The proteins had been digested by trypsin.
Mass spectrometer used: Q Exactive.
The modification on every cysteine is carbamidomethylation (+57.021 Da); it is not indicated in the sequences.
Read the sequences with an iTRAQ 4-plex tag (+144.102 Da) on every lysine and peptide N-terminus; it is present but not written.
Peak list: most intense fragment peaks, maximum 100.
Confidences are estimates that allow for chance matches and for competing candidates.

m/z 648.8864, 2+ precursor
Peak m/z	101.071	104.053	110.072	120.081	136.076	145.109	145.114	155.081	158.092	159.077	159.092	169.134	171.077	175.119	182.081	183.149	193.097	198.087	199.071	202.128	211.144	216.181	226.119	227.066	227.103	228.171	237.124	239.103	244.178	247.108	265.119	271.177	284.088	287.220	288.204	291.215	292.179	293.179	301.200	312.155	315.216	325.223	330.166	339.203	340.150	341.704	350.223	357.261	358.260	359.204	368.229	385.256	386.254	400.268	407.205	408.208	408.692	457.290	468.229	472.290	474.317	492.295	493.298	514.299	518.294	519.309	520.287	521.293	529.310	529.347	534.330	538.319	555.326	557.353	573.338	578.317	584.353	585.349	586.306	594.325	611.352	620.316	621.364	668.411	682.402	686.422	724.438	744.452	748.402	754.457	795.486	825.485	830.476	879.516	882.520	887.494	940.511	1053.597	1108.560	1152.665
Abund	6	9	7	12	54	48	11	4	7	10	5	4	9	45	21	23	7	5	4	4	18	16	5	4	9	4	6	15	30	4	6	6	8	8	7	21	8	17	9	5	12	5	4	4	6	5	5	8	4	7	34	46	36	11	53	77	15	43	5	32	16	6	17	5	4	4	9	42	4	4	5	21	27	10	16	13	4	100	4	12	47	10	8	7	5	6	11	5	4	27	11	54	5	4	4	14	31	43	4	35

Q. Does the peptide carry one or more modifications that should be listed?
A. No, none to report.

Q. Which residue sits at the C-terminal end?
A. The residue is arginine (R).

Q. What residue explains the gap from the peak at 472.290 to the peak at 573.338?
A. That is a gap of 101.048, so it matches threonine (T) (residue mass 101.048).

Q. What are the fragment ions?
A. 825.485 y7, 145.109 intact tag, 611.352 y5, 385.256 y3, 175.119 y1, 1053.597 y9, 368.229 y3-NH3, 472.290 b3, 940.511 y8, 244.178 b1, 555.326 b4-H2O, 216.181 a1, 573.338 b4, 594.325 y5-NH3, 724.438 y6, 357.261 b2, 288.204 y2, 668.411 b5-H2O, 158.092 y1-NH3, 271.177 y2-NH3, 686.422 b5, 514.299 y4, 312.155 int(IDT-H2O), 518.294 y9-H2O²⁺, 330.166 int(IDT)

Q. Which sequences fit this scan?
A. VIDTIPEPLR
Conf.: 99%

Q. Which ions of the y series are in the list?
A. y1, y2, y3, y4, y5, y6, y7, y8 and y9.

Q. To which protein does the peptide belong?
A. Lon protease homolog, mitochondrial (Lonp1, Q8CGK3), residues 630 to 639.

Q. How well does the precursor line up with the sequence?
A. Theoretical m/z = 648.8858, thus error = +0.9 ppm.

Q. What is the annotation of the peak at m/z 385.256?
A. The m/z 385.256 peak is y3, meaning the last 3 residues (PLR), charge 1+.